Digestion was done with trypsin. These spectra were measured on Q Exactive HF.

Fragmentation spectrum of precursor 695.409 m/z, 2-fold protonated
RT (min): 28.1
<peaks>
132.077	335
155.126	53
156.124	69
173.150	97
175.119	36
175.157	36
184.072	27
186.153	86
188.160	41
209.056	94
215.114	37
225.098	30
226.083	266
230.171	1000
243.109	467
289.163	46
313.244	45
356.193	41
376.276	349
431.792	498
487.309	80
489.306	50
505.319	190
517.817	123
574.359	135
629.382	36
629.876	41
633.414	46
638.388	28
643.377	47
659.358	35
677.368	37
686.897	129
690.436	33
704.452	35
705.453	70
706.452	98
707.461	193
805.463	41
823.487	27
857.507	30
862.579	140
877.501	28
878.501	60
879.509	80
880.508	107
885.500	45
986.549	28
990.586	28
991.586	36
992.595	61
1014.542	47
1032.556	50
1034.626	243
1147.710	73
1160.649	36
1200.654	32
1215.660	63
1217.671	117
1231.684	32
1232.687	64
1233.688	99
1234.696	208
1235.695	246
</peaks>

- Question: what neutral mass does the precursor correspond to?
  Subtract 1.00728 from the m/z and multiply the result by 2: 1388.803 Da.

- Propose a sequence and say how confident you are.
  NQIGDK(tmt)EK(tmt) 99%

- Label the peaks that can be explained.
  376.276 is y1 | 505.319 is y2 | 862.579 is y3 | 489.306 is y4^2+ | 1034.626 is y5 | 517.817 is y5^2+ | 1147.710 is y6 | 574.359 is y6^2+ | 638.388 is y7^2+ | 243.109 is b2 | 356.193 is b3 | 885.500 is b6 | 1014.542 is b7 | 487.309 is y2-18 | 629.382 is y7-18^2+ | 629.876 is y7-17^2+ | 225.098 is b2-18 | 226.083 is b2-17 | 215.114 is a2 | 857.507 is a6 | 986.549 is a7 | 686.897 is parent-17^2+ | 659.358 is int. GDK(tmt)E | 230.171 is intact tag

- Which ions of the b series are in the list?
  b2, b3, b6 and b7.

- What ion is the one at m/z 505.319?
  m/z 505.319: y2, the last 2 residues (EK), charge 1+.

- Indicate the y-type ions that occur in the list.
  y1, y2, y3, y4, y5, y6 and y7.